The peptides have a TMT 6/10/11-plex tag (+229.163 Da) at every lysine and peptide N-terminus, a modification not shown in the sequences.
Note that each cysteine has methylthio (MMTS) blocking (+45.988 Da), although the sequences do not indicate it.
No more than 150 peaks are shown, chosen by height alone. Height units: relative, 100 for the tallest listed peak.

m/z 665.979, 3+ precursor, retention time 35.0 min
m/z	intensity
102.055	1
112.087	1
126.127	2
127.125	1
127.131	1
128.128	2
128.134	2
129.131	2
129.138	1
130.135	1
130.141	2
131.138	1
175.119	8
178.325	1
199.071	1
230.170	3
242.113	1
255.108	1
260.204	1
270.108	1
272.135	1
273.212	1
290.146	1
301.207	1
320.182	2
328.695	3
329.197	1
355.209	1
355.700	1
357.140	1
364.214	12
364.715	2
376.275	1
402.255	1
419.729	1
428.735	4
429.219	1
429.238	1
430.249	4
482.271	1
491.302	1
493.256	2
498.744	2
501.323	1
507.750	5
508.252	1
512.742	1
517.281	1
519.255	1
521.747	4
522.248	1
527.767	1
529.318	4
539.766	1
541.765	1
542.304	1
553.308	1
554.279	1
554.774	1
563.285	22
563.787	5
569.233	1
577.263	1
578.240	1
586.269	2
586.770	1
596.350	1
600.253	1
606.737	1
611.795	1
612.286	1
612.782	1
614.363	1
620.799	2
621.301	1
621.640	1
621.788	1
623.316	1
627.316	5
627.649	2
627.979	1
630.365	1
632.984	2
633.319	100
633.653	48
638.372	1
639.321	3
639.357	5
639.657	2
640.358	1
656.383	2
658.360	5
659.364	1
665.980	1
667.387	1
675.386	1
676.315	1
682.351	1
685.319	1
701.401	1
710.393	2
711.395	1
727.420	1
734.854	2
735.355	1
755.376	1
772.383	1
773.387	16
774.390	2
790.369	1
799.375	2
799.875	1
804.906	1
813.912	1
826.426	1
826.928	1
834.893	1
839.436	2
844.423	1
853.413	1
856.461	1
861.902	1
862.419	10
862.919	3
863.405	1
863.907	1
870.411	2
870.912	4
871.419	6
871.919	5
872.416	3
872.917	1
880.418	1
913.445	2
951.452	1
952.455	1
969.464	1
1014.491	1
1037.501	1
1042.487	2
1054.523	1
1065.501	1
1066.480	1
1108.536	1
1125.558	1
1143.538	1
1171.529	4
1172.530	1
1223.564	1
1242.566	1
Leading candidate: AEVEDAS(+79.97)EEAPLRDR, very high
Modified residues: phosphorylation on S7; Formula: C76[13C]4H132N22[15N]O34P; Monoisotopic mass: 1994.9149 Da; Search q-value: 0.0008; Measured neutral mass: 1994.915 Da; Specificity: one end was not made by the enzyme
What each peak is: y1 = 175.12, y2 = 290.15, y5 = 656.38, y5++ = 328.70, y6 = 727.42, y6++ = 364.21, y7 = 856.46, y7++ = 428.74, y8++ = 493.26, b1 = 301.21, b2 = 430.25, b3 = 529.32, b4 = 658.36, b5 = 773.39, b6 = 844.42, y2-H2O = 272.14, y3-NH3 = 429.22, y4-NH3 = 542.30, y5-H2O = 638.37, y5-NH3 = 639.36, y5-NH3++ = 320.18, y6-NH3 = 710.39, y6-H2O++ = 355.21, y6-NH3++ = 355.70, y7-NH3 = 839.44, y7-H2O++ = 419.73, y9-H3PO4 = 1054.52, y9-H3PO4++ = 527.77, y10-H3PO4 = 1125.56, y10-H3PO4++ = 563.29, y11-H3PO4++ = 620.80, y12-H3PO4++ = 685.32, y13-H3PO4++ = 734.85, y14-H3PO4++ = 799.38, b5-H2O = 755.38, b7-H3PO4 = 913.45, b8-H3PO4 = 1042.49, b9-H3PO4 = 1171.53, b10-H3PO4 = 1242.57, b13-H3PO4++ = 804.91, b14-H3PO4++ = 862.42, a1 = 273.21, a2 = 402.26, a3 = 501.32, a4 = 630.37, precursor-H3PO4+++ = 633.32, precursor+++ = 665.98, int(PLRD) = 482.27, E immonium = 102.06, R-NH3 immonium = 112.09, tag ion = 230.17, tag reporter = 126.13, tag reporter = 127.13, tag reporter = 127.13, tag reporter = 128.13, tag reporter = 128.13, tag reporter = 129.13, tag reporter = 129.14, tag reporter = 130.14, tag reporter = 130.14, tag reporter = 131.14, y5++ iso1 = 329.20, y6++ iso1 = 364.72, y7++ iso1 = 429.24, y10-H3PO4++ iso1 = 563.79, y11-H3PO4++ iso1 = 621.30, precursor-H3PO4+++ iso1 = 633.65, y5-NH3 iso1 = 640.36, b4 iso1 = 659.36, y6-NH3 iso1 = 711.40, y13-H3PO4++ iso1 = 735.36, b5 iso1 = 774.39, y14-H3PO4++ iso1 = 799.88, b14-H3PO4++ iso1 = 862.92, b9-H3PO4 iso1 = 1172.53

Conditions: Derived from Mus musculus. The sample: strain: C57BL/6J; material: quadriceps muscle; extract: TiO2 phosphopeptide enrichment (acetyl-lysine flow-through); sex: female; mixed groups: young, aged, aged + Corylin, pooled reference. Peptides were generated by digestion with trypsin. The mass spectrometer used for acquisition was Orbitrap Fusion Lumos.